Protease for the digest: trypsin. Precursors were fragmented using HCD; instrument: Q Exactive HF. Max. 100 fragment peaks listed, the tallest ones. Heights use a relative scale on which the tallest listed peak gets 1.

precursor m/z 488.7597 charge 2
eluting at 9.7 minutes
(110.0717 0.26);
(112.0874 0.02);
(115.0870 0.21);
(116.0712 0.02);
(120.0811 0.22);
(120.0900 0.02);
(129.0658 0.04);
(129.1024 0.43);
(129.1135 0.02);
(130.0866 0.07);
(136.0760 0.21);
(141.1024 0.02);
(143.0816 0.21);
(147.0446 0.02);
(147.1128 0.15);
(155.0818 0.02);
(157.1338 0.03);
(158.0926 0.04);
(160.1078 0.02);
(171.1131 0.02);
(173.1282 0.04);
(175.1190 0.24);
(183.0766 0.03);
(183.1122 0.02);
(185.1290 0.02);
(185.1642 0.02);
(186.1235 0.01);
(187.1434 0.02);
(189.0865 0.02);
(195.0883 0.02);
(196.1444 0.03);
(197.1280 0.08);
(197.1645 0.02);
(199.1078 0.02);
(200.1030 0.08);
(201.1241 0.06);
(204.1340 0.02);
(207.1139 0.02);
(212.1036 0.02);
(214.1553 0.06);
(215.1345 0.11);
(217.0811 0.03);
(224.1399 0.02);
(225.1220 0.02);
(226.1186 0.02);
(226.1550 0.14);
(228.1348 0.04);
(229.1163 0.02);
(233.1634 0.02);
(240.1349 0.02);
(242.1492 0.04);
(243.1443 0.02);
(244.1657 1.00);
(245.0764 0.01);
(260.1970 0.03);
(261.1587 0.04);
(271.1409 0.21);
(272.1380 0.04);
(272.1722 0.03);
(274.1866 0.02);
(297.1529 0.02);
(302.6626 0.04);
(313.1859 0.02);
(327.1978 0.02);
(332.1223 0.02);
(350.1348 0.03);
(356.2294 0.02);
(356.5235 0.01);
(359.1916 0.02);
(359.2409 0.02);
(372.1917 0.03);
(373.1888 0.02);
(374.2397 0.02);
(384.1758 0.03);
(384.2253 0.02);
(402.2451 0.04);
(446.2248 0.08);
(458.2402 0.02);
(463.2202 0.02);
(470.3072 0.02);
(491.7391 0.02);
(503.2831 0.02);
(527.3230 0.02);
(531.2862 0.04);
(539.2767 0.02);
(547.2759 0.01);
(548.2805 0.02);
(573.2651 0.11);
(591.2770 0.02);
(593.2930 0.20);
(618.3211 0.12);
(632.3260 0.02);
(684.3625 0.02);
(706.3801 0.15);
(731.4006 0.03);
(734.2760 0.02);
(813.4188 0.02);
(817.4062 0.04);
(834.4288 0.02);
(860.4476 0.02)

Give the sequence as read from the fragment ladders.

Precursor m/z 488.7597, charge 2+, neutral mass 975.505 Da.

In the y series, reading runs from the C-terminus and begins at water plus a proton (19.018):
y1 147.1128: +128.0950 = K
y2 244.1657: +97.0529 = P
y3 359.1916: +115.0259 = D
y4 446.2248: +87.0332 = S
y5 593.2930: +147.0682 = F
y6 706.3801: +113.0871 = L/I
y7 834.4288: +128.0487 = Q
What remains between the final y ion and the whole peptide (MH+)? 142.08 = possibly A + A

b series, N-terminal end first, starting from the mass of a proton (1.007):
b2 143.0816: +142.0743 = possibly A + A
b3 271.1409: +128.0593 = Q
b4 384.2253: +113.0844 = L/I
b5 531.2862: +147.0609 = F
b6 618.3211: +87.0349 = S
Whole peptide (MH+, less water) minus the last b ion: 340.18 = an unassigned stretch

What the steps support is [142.0743 Da]QLFSDPK; they leave the rest open. Leu and Ile weigh the same, so both are written L.

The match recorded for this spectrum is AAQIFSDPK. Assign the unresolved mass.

AA weighs 142.074, for the gap of 142.0743.
Its calculated mass is 975.503 Da, and the precursor gives 975.505.

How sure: 0.99
Interpreted peaks: [(147.11, "y1"), (244.17, "y2"), (359.19, "y3"), (446.22, "y4"), (593.29, "y5"), (297.15, "y5(2+)"), (706.38, "y6"), (834.43, "y7"), (143.08, "b2"), (271.14, "b3"), (384.23, "b4"), (531.29, "b5"), (618.32, "b6"), (129.10, "y1-18"), (130.09, "y1-17"), (226.16, "y2-18"), (817.41, "y7-17"), (115.09, "a2"), (243.14, "a3"), (356.23, "a4"), (200.10, "int(AQ)"), (214.16, "int(QI-28)"), (233.16, "int(IF-28)"), (242.15, "int(QI)"), (261.16, "int(IF)"), (313.19, "int(AQI)"), (332.12, "int(FSD-18)"), (350.13, "int(FSD)"), (463.22, "int(IFSD)"), (120.08, "imm(F)")]